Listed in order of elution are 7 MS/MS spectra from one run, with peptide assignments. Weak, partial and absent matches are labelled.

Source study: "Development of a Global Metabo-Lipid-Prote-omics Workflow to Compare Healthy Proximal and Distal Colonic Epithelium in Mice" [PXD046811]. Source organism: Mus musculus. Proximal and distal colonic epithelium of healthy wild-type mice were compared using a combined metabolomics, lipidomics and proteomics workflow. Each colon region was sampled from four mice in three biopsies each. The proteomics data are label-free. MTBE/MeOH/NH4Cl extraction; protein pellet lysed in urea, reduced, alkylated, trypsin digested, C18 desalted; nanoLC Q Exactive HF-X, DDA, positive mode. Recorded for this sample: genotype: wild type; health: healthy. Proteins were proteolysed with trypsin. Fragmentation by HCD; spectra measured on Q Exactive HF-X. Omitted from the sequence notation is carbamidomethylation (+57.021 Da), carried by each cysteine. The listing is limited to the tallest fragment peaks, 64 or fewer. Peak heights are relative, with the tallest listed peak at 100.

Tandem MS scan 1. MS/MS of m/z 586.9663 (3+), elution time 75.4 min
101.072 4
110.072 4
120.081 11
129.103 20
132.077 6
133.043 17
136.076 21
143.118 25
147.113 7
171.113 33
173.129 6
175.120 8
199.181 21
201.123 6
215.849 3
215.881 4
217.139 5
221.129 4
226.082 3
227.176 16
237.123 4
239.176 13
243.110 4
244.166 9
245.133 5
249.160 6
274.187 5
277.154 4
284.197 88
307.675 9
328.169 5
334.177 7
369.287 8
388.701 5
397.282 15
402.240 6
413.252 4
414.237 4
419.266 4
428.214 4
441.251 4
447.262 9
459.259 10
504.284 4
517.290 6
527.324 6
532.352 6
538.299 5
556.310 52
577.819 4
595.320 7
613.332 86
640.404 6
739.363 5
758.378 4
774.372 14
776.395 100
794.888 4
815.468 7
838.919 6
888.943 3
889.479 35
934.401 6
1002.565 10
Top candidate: GDKILLNACCPGWVR
Match probability: 0.90
Monoisotopic mass: 1757.8705 Da
Peak identities:
101.072 4 n/a
110.072 4 n/a
120.081 11 n/a
129.103 20 n/a
132.077 6 n/a
133.043 17 Imm-C(cam)
136.076 21 n/a
143.118 25 n/a
147.113 7 n/a
171.113 33 n/a
173.129 6 n/a
175.120 8 y1
199.181 21 n/a
201.123 6 n/a
215.849 3 n/a
215.881 4 n/a
217.139 5 n/a
221.129 4 n/a
226.082 3 n/a
227.176 16 n/a
237.123 4 n/a
239.176 13 n/a
243.110 4 n/a
244.166 9 n/a
245.133 5 n/a
249.160 6 n/a
274.187 5 y2
277.154 4 n/a
284.197 88 n/a
307.675 9 y5²⁺
328.169 5 n/a
334.177 7 n/a
369.287 8 n/a
388.701 5 n/a
397.282 15 n/a
402.240 6 n/a
413.252 4 b8²⁺
414.237 4 b4
419.266 4 n/a
428.214 4 n/a
441.251 4 n/a
447.262 9 n/a
459.259 10 n/a
504.284 4 n/a
517.290 6 y4
527.324 6 b5
532.352 6 n/a
538.299 5 n/a
556.310 52 n/a
577.819 4 n/a
595.320 7 n/a
613.332 86 n/a
640.404 6 b6
739.363 5 n/a
758.378 4 n/a
774.372 14 y6
776.395 100 n/a
794.888 4 n/a
815.468 7 n/a
838.919 6 n/a
888.943 3 n/a
889.479 35 n/a
934.401 6 y7
1002.565 10 n/a

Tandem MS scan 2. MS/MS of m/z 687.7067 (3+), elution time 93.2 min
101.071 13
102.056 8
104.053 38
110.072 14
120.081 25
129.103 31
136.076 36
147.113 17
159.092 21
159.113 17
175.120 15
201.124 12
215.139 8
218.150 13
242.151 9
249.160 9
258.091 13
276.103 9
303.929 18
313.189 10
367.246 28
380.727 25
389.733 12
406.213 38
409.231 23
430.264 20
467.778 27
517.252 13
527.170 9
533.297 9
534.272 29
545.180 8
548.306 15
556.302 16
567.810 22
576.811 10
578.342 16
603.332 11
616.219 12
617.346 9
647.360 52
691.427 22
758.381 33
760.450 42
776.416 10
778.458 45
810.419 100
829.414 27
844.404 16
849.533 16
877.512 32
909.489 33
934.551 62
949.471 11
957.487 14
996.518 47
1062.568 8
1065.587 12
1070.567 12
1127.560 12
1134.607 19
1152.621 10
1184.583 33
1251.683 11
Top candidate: RPIPGGLSVGMSVYIQGMAK
Match probability: 0.99
Monoisotopic mass: 2060.0911 Da
Peak identities:
101.071 13 Imm-Q
102.056 8 n/a
104.053 38 Imm-M
110.072 14 n/a
120.081 25 n/a
129.103 31 y1-H2O
136.076 36 Imm-Y
147.113 17 y1
159.092 21 n/a
159.113 17 n/a
175.120 15 b3-H2O²⁺
201.124 12 y2-NH3
215.139 8 n/a
218.150 13 y2
242.151 9 internal IQ
249.160 9 n/a
258.091 13 internal GMS-H2O
276.103 9 internal GMS
303.929 18 n/a
313.189 10 n/a
367.246 28 b3
380.727 25 b8-H2O²⁺
389.733 12 b8²⁺
406.213 38 y4
409.231 23 n/a
430.264 20 b9-H2O²⁺
467.778 27 b10²⁺
517.252 13 n/a
527.170 9 n/a
533.297 9 b11²⁺
534.272 29 y5
545.180 8 n/a
548.306 15 n/a
556.302 16 n/a
567.810 22 b12-H2O²⁺
576.811 10 b12²⁺
578.342 16 b6
603.332 11 n/a
616.219 12 n/a
617.346 9 b13-H2O²⁺
647.360 52 y6
691.427 22 b7
758.381 33 n/a
760.450 42 b8-H2O
776.416 10 n/a
778.458 45 b8
810.419 100 y7
829.414 27 n/a
844.404 16 n/a
849.533 16 n/a
877.512 32 n/a
909.489 33 y8
934.551 62 b10
949.471 11 n/a
957.487 14 n/a
996.518 47 y9
1062.568 8 n/a
1065.587 12 b11
1070.567 12 n/a
1127.560 12 y10
1134.607 19 b12-H2O
1152.621 10 b12
1184.583 33 y11
1251.683 11 b13

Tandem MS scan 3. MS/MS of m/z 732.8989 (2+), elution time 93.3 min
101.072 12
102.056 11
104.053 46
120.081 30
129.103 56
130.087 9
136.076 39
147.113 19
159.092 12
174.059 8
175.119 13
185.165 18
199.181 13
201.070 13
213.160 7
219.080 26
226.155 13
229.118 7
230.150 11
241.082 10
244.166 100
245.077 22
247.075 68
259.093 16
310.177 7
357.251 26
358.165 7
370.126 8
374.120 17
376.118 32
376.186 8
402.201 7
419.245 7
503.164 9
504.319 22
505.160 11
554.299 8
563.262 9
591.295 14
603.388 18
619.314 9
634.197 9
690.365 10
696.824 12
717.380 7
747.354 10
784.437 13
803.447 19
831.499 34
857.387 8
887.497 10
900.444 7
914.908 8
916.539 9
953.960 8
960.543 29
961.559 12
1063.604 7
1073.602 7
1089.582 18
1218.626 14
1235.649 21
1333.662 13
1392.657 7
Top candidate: TKGDFILVGDLMR
Match probability: 0.99
Monoisotopic mass: 1463.7806 Da
Peak identities:
101.072 12 n/a
102.056 11 n/a
104.053 46 Imm-M
120.081 30 Imm-F
129.103 56 n/a
130.087 9 n/a
136.076 39 n/a
147.113 19 n/a
159.092 12 n/a
174.059 8 n/a
175.119 13 y1
185.165 18 n/a
199.181 13 n/a
201.070 13 n/a
213.160 7 n/a
219.080 26 n/a
226.155 13 n/a
229.118 7 n/a
230.150 11 b2
241.082 10 n/a
244.166 100 n/a
245.077 22 n/a
247.075 68 n/a
259.093 16 n/a
310.177 7 n/a
357.251 26 n/a
358.165 7 n/a
370.126 8 n/a
374.120 17 n/a
376.118 32 n/a
376.186 8 n/a
402.201 7 b4
419.245 7 y3
503.164 9 n/a
504.319 22 n/a
505.160 11 n/a
554.299 8 n/a
563.262 9 n/a
591.295 14 y5
603.388 18 n/a
619.314 9 n/a
634.197 9 n/a
690.365 10 y6
696.824 12 n/a
717.380 7 n/a
747.354 10 n/a
784.437 13 n/a
803.447 19 y7
831.499 34 n/a
857.387 8 n/a
887.497 10 n/a
900.444 7 n/a
914.908 8 n/a
916.539 9 y8
953.960 8 n/a
960.543 29 n/a
961.559 12 n/a
1063.604 7 y9
1073.602 7 n/a
1089.582 18 n/a
1218.626 14 y11-NH3
1235.649 21 y11
1333.662 13 n/a
1392.657 7 n/a

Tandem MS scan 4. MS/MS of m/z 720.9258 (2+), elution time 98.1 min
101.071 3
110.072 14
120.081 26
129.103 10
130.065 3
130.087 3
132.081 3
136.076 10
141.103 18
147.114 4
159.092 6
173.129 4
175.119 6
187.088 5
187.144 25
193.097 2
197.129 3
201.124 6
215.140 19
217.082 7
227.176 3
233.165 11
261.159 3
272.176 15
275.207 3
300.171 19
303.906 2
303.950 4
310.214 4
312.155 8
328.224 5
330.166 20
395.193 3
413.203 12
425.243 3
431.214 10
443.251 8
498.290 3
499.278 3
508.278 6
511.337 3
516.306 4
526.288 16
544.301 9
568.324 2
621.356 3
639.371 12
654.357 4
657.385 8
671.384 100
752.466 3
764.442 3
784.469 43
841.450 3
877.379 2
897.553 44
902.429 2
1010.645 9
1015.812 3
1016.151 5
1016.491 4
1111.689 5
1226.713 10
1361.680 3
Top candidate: TLDTLLLPTANIR
Match probability: 0.99
Monoisotopic mass: 1439.8348 Da
Peak identities:
101.071 3 n/a
110.072 14 n/a
120.081 26 n/a
129.103 10 n/a
130.065 3 n/a
130.087 3 n/a
132.081 3 n/a
136.076 10 n/a
141.103 18 n/a
147.114 4 n/a
159.092 6 n/a
173.129 4 n/a
175.119 6 y1
187.088 5 n/a
187.144 25 a2
193.097 2 n/a
197.129 3 b2-H2O
201.124 6 n/a
215.140 19 b2
217.082 7 internal DT
227.176 3 internal LL
233.165 11 n/a
261.159 3 n/a
272.176 15 n/a
275.207 3 n/a
300.171 19 n/a
303.906 2 n/a
303.950 4 n/a
310.214 4 internal TLL-H2O
312.155 8 b3-H2O
328.224 5 internal TLL
330.166 20 b3
395.193 3 n/a
413.203 12 b4-H2O
425.243 3 n/a
431.214 10 b4
443.251 8 internal LDTL
498.290 3 n/a
499.278 3 n/a
508.278 6 n/a
511.337 3 n/a
516.306 4 a5
526.288 16 b5-H2O
544.301 9 b5
568.324 2 n/a
621.356 3 n/a
639.371 12 b6-H2O
654.357 4 y6-NH3
657.385 8 b6
671.384 100 y6
752.466 3 n/a
764.442 3 n/a
784.469 43 y7
841.450 3 n/a
877.379 2 n/a
897.553 44 y8
902.429 2 n/a
1010.645 9 y9
1015.812 3 n/a
1016.151 5 n/a
1016.491 4 n/a
1111.689 5 y10
1226.713 10 y11
1361.680 3 n/a

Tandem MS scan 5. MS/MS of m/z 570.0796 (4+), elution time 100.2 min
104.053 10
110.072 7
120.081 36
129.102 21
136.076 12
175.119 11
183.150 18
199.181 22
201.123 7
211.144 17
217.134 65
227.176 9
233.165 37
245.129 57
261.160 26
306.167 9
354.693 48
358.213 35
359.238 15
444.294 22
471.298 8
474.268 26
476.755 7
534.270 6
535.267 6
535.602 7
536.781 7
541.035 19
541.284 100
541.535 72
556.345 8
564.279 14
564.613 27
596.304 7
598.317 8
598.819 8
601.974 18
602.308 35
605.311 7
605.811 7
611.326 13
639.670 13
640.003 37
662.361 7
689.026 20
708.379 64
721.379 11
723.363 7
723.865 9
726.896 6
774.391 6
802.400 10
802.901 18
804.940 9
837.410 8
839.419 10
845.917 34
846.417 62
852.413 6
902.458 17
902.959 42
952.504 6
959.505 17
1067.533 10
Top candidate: GKVASLIGVEGGHLIDSSLGVLR
Match probability: 0.90
Monoisotopic mass: 2276.2852 Da
Peak identities:
104.053 10 n/a
110.072 7 Imm-H
120.081 36 n/a
129.102 21 n/a
136.076 12 n/a
175.119 11 y1
183.150 18 n/a
199.181 22 n/a
201.123 7 n/a
211.144 17 n/a
217.134 65 n/a
227.176 9 n/a
233.165 37 n/a
245.129 57 n/a
261.160 26 n/a
306.167 9 n/a
354.693 48 n/a
358.213 35 n/a
359.238 15 n/a
444.294 22 y4
471.298 8 n/a
474.268 26 n/a
476.755 7 n/a
534.270 6 n/a
535.267 6 n/a
535.602 7 n/a
536.781 7 n/a
541.035 19 n/a
541.284 100 n/a
541.535 72 n/a
556.345 8 b6
564.279 14 n/a
564.613 27 n/a
596.304 7 n/a
598.317 8 n/a
598.819 8 n/a
601.974 18 n/a
602.308 35 n/a
605.311 7 n/a
605.811 7 n/a
611.326 13 n/a
639.670 13 n/a
640.003 37 n/a
662.361 7 n/a
689.026 20 n/a
708.379 64 n/a
721.379 11 n/a
723.363 7 n/a
723.865 9 n/a
726.896 6 y14²⁺
774.391 6 n/a
802.400 10 n/a
802.901 18 n/a
804.940 9 y16²⁺
837.410 8 n/a
839.419 10 n/a
845.917 34 n/a
846.417 62 n/a
852.413 6 n/a
902.458 17 n/a
902.959 42 n/a
952.504 6 n/a
959.505 17 n/a
1067.533 10 n/a

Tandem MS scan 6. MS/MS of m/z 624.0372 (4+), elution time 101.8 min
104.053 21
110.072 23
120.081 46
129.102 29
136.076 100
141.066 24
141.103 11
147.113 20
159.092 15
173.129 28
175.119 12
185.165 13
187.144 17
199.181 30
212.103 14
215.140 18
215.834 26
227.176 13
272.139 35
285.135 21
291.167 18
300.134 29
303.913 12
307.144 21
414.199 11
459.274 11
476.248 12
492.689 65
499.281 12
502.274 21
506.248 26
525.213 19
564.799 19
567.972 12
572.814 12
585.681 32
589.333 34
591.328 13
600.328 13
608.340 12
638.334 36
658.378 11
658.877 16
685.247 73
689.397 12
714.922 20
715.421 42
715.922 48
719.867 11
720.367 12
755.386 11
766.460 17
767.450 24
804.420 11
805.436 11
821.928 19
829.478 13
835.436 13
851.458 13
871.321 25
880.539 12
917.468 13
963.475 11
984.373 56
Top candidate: REEKPLLMMFYAP(ox)WCSMCK
Match probability: 0.35
Other candidates: REEKPLLMMFYAPWCSM(ox)CK 0.35; REEKPLLMMFYAPW(ox)CSMCK 0.25
Peak identities, taking the likeliest candidate:
104.053 21 Imm-M
110.072 23 n/a
120.081 46 Imm-F
129.102 29 y1-H2O
136.076 100 Imm-Y
141.066 24 n/a
141.103 11 n/a
147.113 20 y1
159.092 15 Imm-W
173.129 28 n/a
175.119 12 n/a
185.165 13 n/a
187.144 17 n/a
199.181 30 n/a
212.103 14 n/a
215.140 18 n/a
215.834 26 n/a
227.176 13 n/a
272.139 35 n/a
285.135 21 n/a
291.167 18 n/a
300.134 29 n/a
303.913 12 n/a
307.144 21 y2
414.199 11 n/a
459.274 11 n/a
476.248 12 n/a
492.689 65 y7²⁺
499.281 12 b8²⁺
502.274 21 n/a
506.248 26 n/a
525.213 19 y4
564.799 19 b9²⁺
567.972 12 n/a
572.814 12 n/a
585.681 32 n/a
589.333 34 n/a
591.328 13 n/a
600.328 13 n/a
608.340 12 n/a
638.334 36 b10²⁺
658.378 11 n/a
658.877 16 n/a
685.247 73 y5
689.397 12 n/a
714.922 20 n/a
715.421 42 n/a
715.922 48 n/a
719.867 11 b11²⁺
720.367 12 b11²⁺+i
755.386 11 b12²⁺
766.460 17 n/a
767.450 24 n/a
804.420 11 n/a
805.436 11 n/a
821.928 19 n/a
829.478 13 n/a
835.436 13 n/a
851.458 13 n/a
871.321 25 y6
880.539 12 n/a
917.468 13 n/a
963.475 11 n/a
984.373 56 y7

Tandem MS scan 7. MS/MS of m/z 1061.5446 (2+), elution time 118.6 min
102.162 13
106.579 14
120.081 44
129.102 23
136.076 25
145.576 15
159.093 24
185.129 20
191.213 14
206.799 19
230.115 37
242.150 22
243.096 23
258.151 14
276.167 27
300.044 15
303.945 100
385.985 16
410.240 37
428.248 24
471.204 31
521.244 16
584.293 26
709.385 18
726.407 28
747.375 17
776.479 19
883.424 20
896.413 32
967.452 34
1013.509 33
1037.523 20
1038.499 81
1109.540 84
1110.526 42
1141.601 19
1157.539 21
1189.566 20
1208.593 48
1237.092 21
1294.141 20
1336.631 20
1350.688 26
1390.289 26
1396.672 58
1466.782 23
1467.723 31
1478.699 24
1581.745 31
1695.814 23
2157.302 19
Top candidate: ALGSVLNASTVAAAMCMVVTR
Match probability: 0.99
Monoisotopic mass: 2121.0745 Da
Peak identities:
102.162 13 n/a
106.579 14 n/a
120.081 44 n/a
129.102 23 n/a
136.076 25 n/a
145.576 15 n/a
159.093 24 n/a
185.129 20 b2
191.213 14 n/a
206.799 19 n/a
230.115 37 n/a
242.150 22 b3
243.096 23 n/a
258.151 14 n/a
276.167 27 y2
300.044 15 n/a
303.945 100 n/a
385.985 16 n/a
410.240 37 b5-H2O
428.248 24 b5
471.204 31 n/a
521.244 16 n/a
584.293 26 n/a
709.385 18 b8-NH3
726.407 28 b8
747.375 17 y6-H2O
776.479 19 n/a
883.424 20 n/a
896.413 32 y7
967.452 34 y8
1013.509 33 n/a
1037.523 20 n/a
1038.499 81 y9
1109.540 84 y10
1110.526 42 n/a
1141.601 19 n/a
1157.539 21 n/a
1189.566 20 n/a
1208.593 48 y11
1237.092 21 n/a
1294.141 20 n/a
1336.631 20 n/a
1350.688 26 n/a
1390.289 26 n/a
1396.672 58 y13
1466.782 23 n/a
1467.723 31 y14
1478.699 24 n/a
1581.745 31 y15
1695.814 23 n/a
2157.302 19 n/a